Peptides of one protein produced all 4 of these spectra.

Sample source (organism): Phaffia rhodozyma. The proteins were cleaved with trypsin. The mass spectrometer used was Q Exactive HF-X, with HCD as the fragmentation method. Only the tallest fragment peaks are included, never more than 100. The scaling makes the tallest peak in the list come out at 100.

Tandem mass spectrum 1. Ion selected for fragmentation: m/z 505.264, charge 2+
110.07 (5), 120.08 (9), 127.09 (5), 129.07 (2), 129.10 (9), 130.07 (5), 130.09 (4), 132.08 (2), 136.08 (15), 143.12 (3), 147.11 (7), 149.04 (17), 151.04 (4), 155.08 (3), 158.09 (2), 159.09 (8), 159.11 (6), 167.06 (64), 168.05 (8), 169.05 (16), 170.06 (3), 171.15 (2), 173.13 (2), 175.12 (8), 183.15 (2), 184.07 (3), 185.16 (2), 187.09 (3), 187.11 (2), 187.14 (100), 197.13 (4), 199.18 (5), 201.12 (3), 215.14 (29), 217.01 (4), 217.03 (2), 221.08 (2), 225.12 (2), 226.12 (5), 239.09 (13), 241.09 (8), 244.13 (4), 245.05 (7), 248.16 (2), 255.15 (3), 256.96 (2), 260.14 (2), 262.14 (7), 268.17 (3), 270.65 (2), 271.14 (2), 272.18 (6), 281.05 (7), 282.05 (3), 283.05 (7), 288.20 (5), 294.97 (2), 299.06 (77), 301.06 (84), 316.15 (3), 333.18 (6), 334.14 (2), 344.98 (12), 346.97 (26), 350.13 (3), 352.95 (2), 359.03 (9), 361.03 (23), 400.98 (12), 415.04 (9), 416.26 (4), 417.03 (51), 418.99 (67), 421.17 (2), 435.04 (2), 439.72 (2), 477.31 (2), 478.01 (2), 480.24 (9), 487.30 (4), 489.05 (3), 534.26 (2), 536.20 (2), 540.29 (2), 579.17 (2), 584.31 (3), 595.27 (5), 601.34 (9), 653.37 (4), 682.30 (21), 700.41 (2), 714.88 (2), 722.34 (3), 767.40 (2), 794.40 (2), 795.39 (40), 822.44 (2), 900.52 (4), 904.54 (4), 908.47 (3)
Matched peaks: immonium F 120.08 | y1-18 129.10 | y1-17 130.09 | y1 147.11 | a2 187.14 | b2-18 197.13 | b2 215.14 | y2-18 244.13 | y2 262.14 | y3-17 316.15 | y3 333.18 | internal DFA 334.14 | internal SDF 350.13 | internal SDFA 421.17 | y4 480.24 | y5 595.27 | y6 682.30 | y7 795.39 | y8 908.47
Peptide call: TLLSDFADK (prob. 0.99)

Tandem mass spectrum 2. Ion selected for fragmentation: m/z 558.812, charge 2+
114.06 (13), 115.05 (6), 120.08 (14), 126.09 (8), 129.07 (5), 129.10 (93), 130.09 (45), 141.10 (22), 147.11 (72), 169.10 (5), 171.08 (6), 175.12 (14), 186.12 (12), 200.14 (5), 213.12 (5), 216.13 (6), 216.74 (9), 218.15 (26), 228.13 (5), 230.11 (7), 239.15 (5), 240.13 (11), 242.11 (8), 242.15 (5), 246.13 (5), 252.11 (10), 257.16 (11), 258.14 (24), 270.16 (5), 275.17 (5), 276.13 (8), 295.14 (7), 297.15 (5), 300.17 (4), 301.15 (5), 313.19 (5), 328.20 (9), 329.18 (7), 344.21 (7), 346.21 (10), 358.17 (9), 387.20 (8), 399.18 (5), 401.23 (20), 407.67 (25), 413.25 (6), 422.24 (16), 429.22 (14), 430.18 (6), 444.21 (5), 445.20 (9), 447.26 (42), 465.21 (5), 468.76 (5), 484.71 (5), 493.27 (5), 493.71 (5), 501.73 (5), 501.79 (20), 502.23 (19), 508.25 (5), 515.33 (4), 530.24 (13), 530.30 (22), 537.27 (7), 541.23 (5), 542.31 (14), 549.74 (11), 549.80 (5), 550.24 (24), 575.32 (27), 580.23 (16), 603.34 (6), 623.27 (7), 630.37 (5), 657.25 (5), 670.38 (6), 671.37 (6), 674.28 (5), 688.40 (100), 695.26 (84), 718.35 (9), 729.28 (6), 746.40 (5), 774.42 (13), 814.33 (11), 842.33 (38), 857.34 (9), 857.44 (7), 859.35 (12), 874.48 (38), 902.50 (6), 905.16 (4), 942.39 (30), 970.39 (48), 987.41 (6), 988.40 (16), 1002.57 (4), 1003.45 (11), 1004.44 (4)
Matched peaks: y1-18 129.10 | y1-17 130.09 | y1 147.11 | y2-18 200.14 | y2 218.15 | internal TQA 301.15 | y3-18 328.20 | y3-17 329.18 | y3 346.21 | internal QTQ 358.17 | a2 401.23 | b2 429.22 | y4 447.26 | b3 542.31 | parent-18^2+ 549.80 | y5 575.32 | y6-17 671.37 | y6 688.40 | y7 874.48
Peptide call: K(+114.04)WLQTQAK (prob. 0.99)

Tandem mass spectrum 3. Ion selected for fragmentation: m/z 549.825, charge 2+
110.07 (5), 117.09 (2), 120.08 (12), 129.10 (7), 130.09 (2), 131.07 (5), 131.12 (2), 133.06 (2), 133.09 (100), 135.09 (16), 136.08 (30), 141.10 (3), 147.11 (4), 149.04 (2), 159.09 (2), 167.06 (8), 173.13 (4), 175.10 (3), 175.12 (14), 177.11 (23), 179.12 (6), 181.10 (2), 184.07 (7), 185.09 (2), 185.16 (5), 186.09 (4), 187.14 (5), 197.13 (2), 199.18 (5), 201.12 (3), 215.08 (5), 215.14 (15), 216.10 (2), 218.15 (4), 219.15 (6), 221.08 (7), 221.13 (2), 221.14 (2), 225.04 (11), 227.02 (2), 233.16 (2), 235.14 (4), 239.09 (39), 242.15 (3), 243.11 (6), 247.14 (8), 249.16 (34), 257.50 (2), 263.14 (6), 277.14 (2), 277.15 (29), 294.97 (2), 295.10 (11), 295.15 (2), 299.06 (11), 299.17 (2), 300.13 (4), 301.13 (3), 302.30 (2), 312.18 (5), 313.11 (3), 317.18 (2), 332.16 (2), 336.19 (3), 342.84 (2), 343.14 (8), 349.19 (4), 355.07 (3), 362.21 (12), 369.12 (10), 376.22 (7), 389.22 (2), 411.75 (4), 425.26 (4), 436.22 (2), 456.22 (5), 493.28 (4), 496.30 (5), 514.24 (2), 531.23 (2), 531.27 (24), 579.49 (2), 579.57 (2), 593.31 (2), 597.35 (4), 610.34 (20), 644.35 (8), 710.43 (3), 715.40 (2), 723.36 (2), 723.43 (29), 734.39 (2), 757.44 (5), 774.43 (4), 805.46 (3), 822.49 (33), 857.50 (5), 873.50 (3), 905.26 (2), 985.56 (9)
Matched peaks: immonium H 110.07 | immonium Y 136.08 | y1 175.12 | a2 249.16 | b2 277.15 | y2-17 295.15 | internal LNA 299.17 | y2 312.18 | b3 376.22 | y7^2+ 411.75 | y3 425.26 | y8^2+ 493.28 | y4 496.30 | y5-17 593.31 | y5 610.34 | y6 723.43 | y7-17 805.46 | y7 822.49 | y8 985.56
Peptide call: IYVLNALHR (prob. 0.99)

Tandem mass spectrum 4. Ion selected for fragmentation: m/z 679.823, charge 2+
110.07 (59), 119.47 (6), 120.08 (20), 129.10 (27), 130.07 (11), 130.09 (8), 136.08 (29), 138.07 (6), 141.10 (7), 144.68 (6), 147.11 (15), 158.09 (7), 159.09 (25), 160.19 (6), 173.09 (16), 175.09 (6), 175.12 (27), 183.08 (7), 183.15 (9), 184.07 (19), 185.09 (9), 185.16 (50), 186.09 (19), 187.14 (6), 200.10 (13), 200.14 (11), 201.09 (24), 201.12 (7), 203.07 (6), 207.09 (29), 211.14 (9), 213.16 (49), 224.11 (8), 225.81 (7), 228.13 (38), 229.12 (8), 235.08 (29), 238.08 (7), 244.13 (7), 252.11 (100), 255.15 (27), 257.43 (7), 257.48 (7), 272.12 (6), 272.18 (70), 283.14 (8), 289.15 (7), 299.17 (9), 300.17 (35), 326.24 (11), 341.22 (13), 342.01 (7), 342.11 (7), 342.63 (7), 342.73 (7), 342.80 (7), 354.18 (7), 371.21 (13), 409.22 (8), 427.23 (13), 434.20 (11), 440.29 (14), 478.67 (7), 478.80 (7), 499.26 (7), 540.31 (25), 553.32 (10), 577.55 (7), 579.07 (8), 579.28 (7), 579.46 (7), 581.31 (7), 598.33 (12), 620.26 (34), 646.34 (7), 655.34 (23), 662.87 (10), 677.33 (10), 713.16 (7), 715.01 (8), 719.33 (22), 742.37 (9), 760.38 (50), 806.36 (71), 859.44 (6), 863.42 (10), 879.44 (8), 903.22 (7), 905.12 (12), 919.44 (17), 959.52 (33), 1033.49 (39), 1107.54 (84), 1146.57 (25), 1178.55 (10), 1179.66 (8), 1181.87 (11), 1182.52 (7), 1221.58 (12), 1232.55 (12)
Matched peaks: immonium H 110.07 | immonium F 120.08 | y1-17 158.09 | immonium W 159.09 | y1 175.12 | a2 224.11 | b2-17 235.08 | b2 252.11 | y5 677.33 | y6 863.42 | y8 1107.54 | y9 1221.58
Peptide call: HNPFWWTSQR (prob. 0.99)

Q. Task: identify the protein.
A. Pre-mrna-processing-splicing factor (A0A0F7STH4).